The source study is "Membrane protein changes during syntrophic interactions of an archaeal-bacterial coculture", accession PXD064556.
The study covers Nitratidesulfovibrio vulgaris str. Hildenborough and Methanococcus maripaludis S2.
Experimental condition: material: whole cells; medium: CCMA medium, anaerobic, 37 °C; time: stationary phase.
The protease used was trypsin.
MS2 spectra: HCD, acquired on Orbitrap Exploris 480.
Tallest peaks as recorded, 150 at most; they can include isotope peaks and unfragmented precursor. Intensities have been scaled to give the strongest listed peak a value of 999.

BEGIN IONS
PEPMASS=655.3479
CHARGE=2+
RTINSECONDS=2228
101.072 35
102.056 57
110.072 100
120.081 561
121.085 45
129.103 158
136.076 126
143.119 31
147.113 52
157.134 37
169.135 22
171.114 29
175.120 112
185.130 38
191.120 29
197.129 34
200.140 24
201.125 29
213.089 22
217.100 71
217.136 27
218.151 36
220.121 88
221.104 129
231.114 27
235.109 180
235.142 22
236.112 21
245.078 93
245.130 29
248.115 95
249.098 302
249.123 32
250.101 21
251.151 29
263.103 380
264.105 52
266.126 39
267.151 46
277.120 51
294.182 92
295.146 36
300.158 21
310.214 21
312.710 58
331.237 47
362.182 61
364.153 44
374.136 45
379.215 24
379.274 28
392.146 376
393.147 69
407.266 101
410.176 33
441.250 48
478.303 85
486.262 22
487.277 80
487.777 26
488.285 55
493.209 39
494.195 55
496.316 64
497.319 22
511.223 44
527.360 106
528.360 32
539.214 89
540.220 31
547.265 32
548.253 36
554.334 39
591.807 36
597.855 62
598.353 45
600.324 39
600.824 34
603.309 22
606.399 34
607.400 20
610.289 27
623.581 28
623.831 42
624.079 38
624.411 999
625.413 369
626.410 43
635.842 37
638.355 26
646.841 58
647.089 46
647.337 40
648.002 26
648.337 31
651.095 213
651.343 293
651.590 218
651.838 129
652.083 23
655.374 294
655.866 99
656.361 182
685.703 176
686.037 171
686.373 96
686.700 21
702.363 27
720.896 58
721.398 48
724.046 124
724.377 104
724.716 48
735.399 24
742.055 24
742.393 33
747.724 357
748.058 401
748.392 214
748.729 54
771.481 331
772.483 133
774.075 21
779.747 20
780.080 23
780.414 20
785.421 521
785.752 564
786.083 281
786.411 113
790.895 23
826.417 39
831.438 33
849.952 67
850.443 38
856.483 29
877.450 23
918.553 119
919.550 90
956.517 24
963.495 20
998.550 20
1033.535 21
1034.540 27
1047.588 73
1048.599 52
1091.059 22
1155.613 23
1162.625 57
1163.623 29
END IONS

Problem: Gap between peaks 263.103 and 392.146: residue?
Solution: gap=129.043; residue=glutamate (E); residue mass=129.043

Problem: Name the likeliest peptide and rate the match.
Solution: FDEFFPPVIAK [0.99]

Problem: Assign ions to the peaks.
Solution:
  102.06 imm E
  120.08 imm F
  121.09 imm F isotope
  129.10 y1-H2O
  147.11 y1
  200.14 y2-H2O
  201.13 y2-NH3
  218.15 y2
  235.11 a2
  236.11 a2 isotope
  263.10 b2
  264.11 b2 isotope
  294.18 int(PPV)
  310.21 int(PVI)
  312.71 y6^2
  331.24 y3
  364.15 a3
  374.14 b3-H2O
  392.15 b3
  393.15 b3 isotope
  407.27 int(PPVI)
  441.25 int(FPPV)
  478.30 int(PPVIA)
  511.22 a4
  527.36 y5
  528.36 y5 isotope
  539.21 b4
  540.22 b4 isotope
  624.41 y6
  625.41 y6 isotope
  646.84 p-NH3^2
  647.34 p-NH3^2 isotope
  771.48 y7
  772.48 y7 isotope
  918.55 y8
  919.55 y8 isotope
  1047.59 y9
  1048.60 y9 isotope
  1162.63 y10
  1163.62 y10 isotope

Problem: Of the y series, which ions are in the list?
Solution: y1, y2, y3, y5, y6, y7, y8, y9 and y10.

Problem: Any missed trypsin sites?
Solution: The peptide contains none.

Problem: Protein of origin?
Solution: Sulfite reductase, dissimilatory-type subunit beta (dsvB, P45575, Nitratidesulfovibrio vulgaris), residues 26 to 36.